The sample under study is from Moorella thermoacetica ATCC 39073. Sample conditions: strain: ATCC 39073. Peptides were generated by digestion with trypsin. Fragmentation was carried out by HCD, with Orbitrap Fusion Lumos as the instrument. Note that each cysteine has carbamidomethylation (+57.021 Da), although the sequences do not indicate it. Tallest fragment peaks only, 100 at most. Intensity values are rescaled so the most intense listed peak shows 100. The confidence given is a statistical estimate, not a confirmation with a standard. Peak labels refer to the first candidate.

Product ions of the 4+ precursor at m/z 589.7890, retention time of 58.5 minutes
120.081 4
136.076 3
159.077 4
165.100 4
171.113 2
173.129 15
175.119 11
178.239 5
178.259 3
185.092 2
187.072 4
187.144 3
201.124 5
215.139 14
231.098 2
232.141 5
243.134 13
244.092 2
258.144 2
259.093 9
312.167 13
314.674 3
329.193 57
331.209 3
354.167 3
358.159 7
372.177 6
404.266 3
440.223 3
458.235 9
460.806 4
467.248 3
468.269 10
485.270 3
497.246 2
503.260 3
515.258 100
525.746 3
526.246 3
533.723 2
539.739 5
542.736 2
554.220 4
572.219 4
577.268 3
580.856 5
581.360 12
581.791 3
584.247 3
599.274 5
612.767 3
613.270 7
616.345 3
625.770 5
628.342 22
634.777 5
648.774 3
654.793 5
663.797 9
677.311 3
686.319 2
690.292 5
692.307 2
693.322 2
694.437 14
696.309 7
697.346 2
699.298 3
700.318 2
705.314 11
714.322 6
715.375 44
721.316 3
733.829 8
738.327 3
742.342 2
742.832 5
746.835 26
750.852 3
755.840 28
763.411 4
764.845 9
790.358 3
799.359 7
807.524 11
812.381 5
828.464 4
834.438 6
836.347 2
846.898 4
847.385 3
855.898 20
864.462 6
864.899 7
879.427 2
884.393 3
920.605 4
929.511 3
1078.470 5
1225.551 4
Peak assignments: 175.119 y1 +R, 232.141 y2 +G, 329.193 y3 +P, 165.100 y3++, 458.235 y4 +E, 515.258 y5 +G, 628.342 y6 +L, 314.674 y6++, 715.375 y7 +S, 828.464 y8 +I, 929.511 y9 +T, 243.134 b2 +IE, 358.159 b3 +D, 884.393 b8, 1078.470 b10 +GH, 539.739 b10++, 613.270 b11++ +F, 663.797 b12++ +T, 714.322 b13++ +T, 764.845 b14++ +T, 864.899 b16++ +IS, 312.167 y3-NH3, 440.223 y4-H2O, 497.246 y5-H2O, 738.327 b7-H2O, 654.793 b12-H2O++, 705.314 b13-H2O++, 755.840 b14-H2O++, 812.381 b15-H2O++, 855.898 b16-H2O++, 215.139 a2, 159.077 GE-CO internal, 171.113 LG internal, 173.129 IS-CO internal, 187.072 GE internal, 201.124 IS internal, 258.144 SLG internal, 120.081 imm. F
Candidate sequences:
1. IEDFGGHQGHFTTTISLGEPGR	0.99
Molecular formula: C103H154N30O34
Theoretical neutral mass: 2355.1244 Da
Precursor error: +1.1 ppm
Explained intensity: 63%
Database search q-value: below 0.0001
Neutral mass: 2355.127 Da
Stretches of unproven order: I1-E2, F4-Q8, G9-H10
Further peaks fit a co-eluting peptide: EEIILLHVGR, 2+, precursor 589.85. Ions: 259.093 b2, 331.209 y3, 372.177 b3, 468.269 y4, 694.437 y6, 807.524 y7, 920.605 y8